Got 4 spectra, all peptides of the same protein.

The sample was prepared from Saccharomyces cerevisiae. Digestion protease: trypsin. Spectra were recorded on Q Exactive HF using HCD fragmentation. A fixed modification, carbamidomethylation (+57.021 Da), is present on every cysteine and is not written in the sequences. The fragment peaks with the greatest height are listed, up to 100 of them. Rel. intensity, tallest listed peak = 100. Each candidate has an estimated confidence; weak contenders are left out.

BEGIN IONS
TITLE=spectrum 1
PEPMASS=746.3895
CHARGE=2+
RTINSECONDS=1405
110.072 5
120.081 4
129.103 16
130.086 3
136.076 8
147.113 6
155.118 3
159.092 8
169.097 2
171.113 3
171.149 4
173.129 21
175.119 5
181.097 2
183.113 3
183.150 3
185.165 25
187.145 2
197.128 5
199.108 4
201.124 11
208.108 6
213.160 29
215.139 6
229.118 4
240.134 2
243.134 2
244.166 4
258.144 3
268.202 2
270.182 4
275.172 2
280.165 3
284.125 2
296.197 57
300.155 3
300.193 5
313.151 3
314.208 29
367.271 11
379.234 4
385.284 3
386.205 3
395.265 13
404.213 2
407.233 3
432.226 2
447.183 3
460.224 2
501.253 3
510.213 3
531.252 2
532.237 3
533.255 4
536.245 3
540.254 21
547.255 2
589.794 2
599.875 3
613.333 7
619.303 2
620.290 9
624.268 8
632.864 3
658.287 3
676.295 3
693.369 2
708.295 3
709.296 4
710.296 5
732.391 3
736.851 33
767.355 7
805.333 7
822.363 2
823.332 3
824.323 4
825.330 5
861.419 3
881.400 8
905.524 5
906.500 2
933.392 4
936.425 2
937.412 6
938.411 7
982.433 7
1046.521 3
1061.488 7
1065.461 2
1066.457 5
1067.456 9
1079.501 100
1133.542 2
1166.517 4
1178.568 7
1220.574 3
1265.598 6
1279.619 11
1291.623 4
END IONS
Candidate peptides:
#1 VLTVPTNFSEEQK (0.99)
Ions assigned: 120.081 = immonium F, 129.103 = y1-H2O, 130.086 = y1-NH3, 147.113 = y1, 171.113 = internal PT-CO, 173.129 = internal TV-CO, 181.097 = internal PT-H2O, 183.113 = internal TV-H2O, 185.165 = a2, 187.145 = internal LT-CO, 197.128 = internal VP, 199.108 = internal PT, 201.124 = internal TV, 213.160 = b2, 215.139 = internal LT, 258.144 = y2-NH3, 275.172 = y2, 296.197 = b3-H2O, 313.151 = internal PTN, 314.208 = b3, 386.205 = y3-H2O, 395.265 = b4-H2O, 404.213 = y3, 531.252 = y9-H2O++, 533.255 = y4, 540.254 = y9++, 547.255 = internal PTNFS, 589.794 = y10++, 620.290 = y5, 676.295 = internal PTNFSE, 767.355 = y6, 881.400 = y7, 1061.488 = y9-H2O, 1079.501 = y9, 1178.568 = y10, 1279.619 = y11

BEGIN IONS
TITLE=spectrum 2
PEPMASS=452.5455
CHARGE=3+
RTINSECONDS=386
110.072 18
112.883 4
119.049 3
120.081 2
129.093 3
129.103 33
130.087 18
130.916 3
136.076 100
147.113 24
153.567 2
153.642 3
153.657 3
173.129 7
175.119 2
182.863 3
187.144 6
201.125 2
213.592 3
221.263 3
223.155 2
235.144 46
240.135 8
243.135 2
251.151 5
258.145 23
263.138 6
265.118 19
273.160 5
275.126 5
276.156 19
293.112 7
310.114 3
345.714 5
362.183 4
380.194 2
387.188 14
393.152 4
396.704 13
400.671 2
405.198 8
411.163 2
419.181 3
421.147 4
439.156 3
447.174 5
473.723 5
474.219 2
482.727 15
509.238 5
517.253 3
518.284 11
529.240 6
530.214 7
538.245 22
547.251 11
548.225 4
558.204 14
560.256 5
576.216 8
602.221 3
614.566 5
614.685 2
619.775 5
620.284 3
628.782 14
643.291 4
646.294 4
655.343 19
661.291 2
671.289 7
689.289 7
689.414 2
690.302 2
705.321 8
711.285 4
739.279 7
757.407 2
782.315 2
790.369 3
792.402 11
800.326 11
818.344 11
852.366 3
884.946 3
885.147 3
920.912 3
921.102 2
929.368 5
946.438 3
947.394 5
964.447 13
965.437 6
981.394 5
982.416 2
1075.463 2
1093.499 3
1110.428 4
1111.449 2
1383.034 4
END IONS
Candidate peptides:
#1 VYEGDHHIEEK (0.99)
Ions assigned: 110.072 = immonium H, 129.103 = y1-H2O, 130.087 = y1-NH3, 136.076 = immonium Y, 147.113 = y1, 223.155 = internal HI-CO, 235.144 = a2, 243.135 = internal IE, 251.151 = internal HI, 258.145 = y2-H2O, 263.138 = b2, 265.118 = internal YE-CO, 275.126 = internal HH, 276.156 = y2, 293.112 = internal YE, 310.114 = internal GDH, 362.183 = internal HIE-H2O, 380.194 = internal HIE, 387.188 = y3-H2O, 396.704 = y6++, 405.198 = y3, 439.156 = internal EGDH, 447.174 = internal GDHH, 473.723 = y8-H2O++, 474.219 = y8-NH3++, 482.727 = y8++, 509.238 = internal HIEE, 517.253 = internal HHIE, 518.284 = y4, 538.245 = y9-H2O++, 547.251 = y9++, 619.775 = y10-H2O++, 628.782 = y10++, 655.343 = y5, 792.402 = y6, 946.438 = y8-H2O, 964.447 = y8, 1093.499 = y9

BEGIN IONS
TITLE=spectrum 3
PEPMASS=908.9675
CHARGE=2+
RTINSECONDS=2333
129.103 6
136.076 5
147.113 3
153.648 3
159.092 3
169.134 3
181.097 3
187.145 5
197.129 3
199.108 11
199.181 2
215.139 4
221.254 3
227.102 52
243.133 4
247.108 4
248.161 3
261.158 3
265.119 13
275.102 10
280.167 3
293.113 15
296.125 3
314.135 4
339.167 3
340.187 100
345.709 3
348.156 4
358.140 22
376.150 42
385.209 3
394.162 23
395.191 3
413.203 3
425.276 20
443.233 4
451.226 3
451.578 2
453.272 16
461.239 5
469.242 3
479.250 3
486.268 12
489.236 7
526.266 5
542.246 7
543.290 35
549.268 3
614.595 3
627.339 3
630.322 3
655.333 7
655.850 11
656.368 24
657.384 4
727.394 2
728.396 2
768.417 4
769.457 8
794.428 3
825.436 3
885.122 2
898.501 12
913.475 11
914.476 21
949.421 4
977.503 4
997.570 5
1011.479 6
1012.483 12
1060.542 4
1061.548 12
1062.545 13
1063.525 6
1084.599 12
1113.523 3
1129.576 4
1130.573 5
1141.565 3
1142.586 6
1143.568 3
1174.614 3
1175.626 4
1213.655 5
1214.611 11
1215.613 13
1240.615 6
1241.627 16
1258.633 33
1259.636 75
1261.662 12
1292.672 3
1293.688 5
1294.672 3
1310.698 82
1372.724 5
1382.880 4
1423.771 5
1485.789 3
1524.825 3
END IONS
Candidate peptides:
#1 EYTLPESVEILGPQNK (0.99)
Ions assigned: 129.103 = y1-H2O, 136.076 = immonium Y, 147.113 = y1, 261.158 = y2, 265.119 = a2, 275.102 = b2-H2O, 293.113 = b2, 296.125 = internal PES-H2O, 314.135 = internal PES, 340.187 = internal LPE, 376.150 = b3-H2O, 394.162 = b3, 413.203 = internal PESV, 469.242 = y4-NH3, 486.268 = y4, 489.236 = b4-H2O, 526.266 = y5-NH3, 542.246 = internal PESVE, 543.290 = y5, 655.333 = internal PESVEI, 655.850 = y12++, 656.368 = y6, 769.457 = y7, 898.501 = y8, 997.570 = y9, 1084.599 = y10, 1143.568 = b10-H2O, 1213.655 = y11, 1292.672 = y12-H2O, 1310.698 = y12, 1423.771 = y13, 1524.825 = y14

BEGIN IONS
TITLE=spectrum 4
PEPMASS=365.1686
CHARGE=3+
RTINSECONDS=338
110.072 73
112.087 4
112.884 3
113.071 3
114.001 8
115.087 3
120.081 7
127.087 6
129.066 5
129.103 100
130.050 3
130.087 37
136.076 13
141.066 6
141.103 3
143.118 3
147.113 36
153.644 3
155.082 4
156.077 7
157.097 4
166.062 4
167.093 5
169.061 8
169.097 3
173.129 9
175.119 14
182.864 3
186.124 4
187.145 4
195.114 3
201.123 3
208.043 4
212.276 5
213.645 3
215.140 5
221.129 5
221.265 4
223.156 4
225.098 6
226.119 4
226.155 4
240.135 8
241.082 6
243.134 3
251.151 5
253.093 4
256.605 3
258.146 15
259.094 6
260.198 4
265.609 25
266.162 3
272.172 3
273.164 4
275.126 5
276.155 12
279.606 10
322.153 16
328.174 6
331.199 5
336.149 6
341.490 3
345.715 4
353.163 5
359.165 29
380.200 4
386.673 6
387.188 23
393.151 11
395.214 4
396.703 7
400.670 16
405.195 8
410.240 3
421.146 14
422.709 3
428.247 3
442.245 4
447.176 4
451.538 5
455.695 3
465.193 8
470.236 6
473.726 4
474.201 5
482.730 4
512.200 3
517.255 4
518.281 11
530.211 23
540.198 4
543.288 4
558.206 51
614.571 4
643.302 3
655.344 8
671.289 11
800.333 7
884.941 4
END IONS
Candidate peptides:
#1 EGDHHIEEK (0.99)
Ions assigned: 110.072 = immonium H, 129.103 = y1-H2O, 130.087 = y1-NH3, 147.113 = y1, 169.061 = b2-H2O, 215.140 = internal IE-CO, 223.156 = internal HI-CO, 225.098 = internal DH-CO, 241.082 = internal EE-H2O, 243.134 = internal IE, 251.151 = internal HI, 253.093 = internal DH, 258.146 = y2-H2O, 259.094 = internal EE, 275.126 = internal HH, 276.155 = y2, 279.606 = b5-H2O++, 322.153 = y8+++, 328.174 = y5++, 336.149 = b6-H2O++, 359.165 = precursor-H2O+++, 387.188 = y3-H2O, 396.703 = y6++, 400.670 = b7-H2O++, 405.195 = y3, 421.146 = b4-H2O, 447.176 = internal GDHH, 465.193 = b8-H2O++, 473.726 = y8-H2O++, 474.201 = b8++, 482.730 = y8++, 517.255 = internal HHIE, 518.281 = y4, 558.206 = b5-H2O, 655.344 = y5, 671.289 = b6-H2O, 800.333 = b7-H2O

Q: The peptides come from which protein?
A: Ribosome-associated complex subunit SSZ1 (SSZ1, P38788).

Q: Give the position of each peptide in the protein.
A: VLTVPTNFSEEQK (142-154), EYTLPESVEILGPQNK (350-365), VYEGDHHIEEK (450-460), EGDHHIEEK (452-460).

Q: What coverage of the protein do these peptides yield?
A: A total of 40 of 538 residues (7%).